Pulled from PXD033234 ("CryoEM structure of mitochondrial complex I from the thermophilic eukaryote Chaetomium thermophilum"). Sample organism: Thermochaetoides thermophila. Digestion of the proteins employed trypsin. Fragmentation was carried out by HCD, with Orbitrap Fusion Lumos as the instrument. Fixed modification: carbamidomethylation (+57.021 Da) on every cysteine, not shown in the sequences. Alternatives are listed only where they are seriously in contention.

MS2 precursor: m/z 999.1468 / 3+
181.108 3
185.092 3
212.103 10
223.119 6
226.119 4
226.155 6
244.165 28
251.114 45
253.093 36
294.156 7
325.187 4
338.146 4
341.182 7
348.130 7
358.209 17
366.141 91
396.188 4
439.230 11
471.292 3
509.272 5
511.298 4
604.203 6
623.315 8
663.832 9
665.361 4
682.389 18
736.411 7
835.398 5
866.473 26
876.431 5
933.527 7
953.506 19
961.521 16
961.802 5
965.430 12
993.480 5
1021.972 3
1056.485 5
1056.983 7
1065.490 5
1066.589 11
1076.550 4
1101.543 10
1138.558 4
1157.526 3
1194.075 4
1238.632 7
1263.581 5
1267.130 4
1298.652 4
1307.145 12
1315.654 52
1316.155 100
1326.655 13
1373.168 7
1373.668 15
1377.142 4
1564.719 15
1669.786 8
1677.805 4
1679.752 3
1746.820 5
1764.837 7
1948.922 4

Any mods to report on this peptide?
Yes, it bears acetylation on the N-terminus.

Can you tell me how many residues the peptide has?
Residues: 28.

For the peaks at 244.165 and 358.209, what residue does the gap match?
The separation is 114.044, consistent with asparagine (N) at residue mass 114.043.

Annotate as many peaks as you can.
244.165 → y2
358.209 → y3
471.292 → y4
682.389 → y6
866.473 → y8
953.506 → y9
1066.589 → y10
1238.632 → y12
1669.786 → y16
835.398 → y16²⁺
1138.558 → y21²⁺
1267.130 → y24²⁺
1315.654 → y25²⁺
1373.168 → y26²⁺
251.114 → b2
366.141 → b3
876.431 → b8
1101.543 → b10
1326.655 → b12
663.832 → b12²⁺
965.430 → b18²⁺
1021.972 → b19²⁺
1065.490 → b20²⁺
1157.526 → b22²⁺
226.155 → y2-H2O
341.182 → y3-NH3
665.361 → y6-NH3
1307.145 → y25-NH3²⁺
348.130 → b3-H2O
1056.485 → b20-H2O²⁺
1056.983 → b20-NH3²⁺
223.119 → a2
338.146 → a3
1298.652 → a12
993.480 → parent-NH3³⁺
185.092 → internal PS
212.103 → internal PN
226.119 → internal PQ
253.093 → internal HD
325.187 → internal PNI
396.188 → internal PSPN
439.230 → internal PNIN
509.272 → internal PSPNI
511.298 → internal PGTVR
604.203 → internal PSSCGD
623.315 → internal PSPNIN
1316.155 → y25²⁺ iso1
1373.668 → y26²⁺ iso1

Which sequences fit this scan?
[+42.0106]-AHDPGTVRPQPQPSSCGDISPSPNINPK [0.99]

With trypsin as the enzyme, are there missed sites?
Zero.

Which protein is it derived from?
Major facilitator superfamily (MFS) profile domain-containing protein (CTHT_0053030, G0SDU5, Chaetomium thermophilum), residues 2 to 29.

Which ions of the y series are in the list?
y2, y3, y4, y6, y8, y9, y10, y12, y16, y21, y24, y25 and y26.